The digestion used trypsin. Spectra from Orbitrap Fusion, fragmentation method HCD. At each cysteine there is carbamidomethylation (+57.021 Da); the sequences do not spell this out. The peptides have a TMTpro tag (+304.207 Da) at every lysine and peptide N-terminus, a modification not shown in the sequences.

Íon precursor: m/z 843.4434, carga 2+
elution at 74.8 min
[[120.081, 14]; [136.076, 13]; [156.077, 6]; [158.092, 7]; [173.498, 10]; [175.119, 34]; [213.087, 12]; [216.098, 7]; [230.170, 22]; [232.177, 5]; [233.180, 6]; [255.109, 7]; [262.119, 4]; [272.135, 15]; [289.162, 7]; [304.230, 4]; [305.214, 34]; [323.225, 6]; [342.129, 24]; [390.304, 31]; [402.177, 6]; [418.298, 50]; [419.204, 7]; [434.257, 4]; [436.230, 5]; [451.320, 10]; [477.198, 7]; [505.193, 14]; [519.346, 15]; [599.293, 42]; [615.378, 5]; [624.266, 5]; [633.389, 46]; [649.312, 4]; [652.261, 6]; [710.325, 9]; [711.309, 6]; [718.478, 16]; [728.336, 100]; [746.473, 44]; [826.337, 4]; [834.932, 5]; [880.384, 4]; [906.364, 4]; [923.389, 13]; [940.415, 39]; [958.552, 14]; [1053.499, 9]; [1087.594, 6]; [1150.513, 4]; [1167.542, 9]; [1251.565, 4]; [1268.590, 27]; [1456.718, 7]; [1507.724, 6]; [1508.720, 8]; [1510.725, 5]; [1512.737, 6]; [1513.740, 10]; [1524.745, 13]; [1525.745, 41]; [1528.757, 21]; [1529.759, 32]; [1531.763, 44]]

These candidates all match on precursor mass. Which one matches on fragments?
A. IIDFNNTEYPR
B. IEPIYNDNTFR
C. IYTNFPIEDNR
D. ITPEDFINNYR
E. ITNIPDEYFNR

E
The b and y ion matches total 3 for A, 3 for B, 4 for C, 5 for D and 15 for E.

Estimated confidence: secure, 99%
Identified fragments: Imm-F at 120.081; Imm-Y at 136.076; y1-NH3 at 158.092; y1 at 175.119; PD internal at 213.087; TN internal at 216.098; FN internal at 262.119; y2-NH3 at 272.135; y2 at 289.162; whole tag at 305.214; PDE internal at 342.129; a1 at 390.304; b1 at 418.298; y3-NH3 at 419.204; y3 at 436.230; PDEY internal at 505.193; b2 at 519.346; y4 at 599.293; b3-H2O at 615.378; b3 at 633.389; PDEYF internal at 652.261; y5-H2O at 710.325; y5-NH3 at 711.309; a4 at 718.478; y5 at 728.336; b4 at 746.473; y6-NH3 at 826.337; parent-NH3++ at 834.932; y7-NH3 at 923.389; y7 at 940.415; b6 at 958.552; y8 at 1053.499; b7 at 1087.594; y9-NH3 at 1150.513; y9 at 1167.542; y10-NH3 at 1251.565; y10 at 1268.590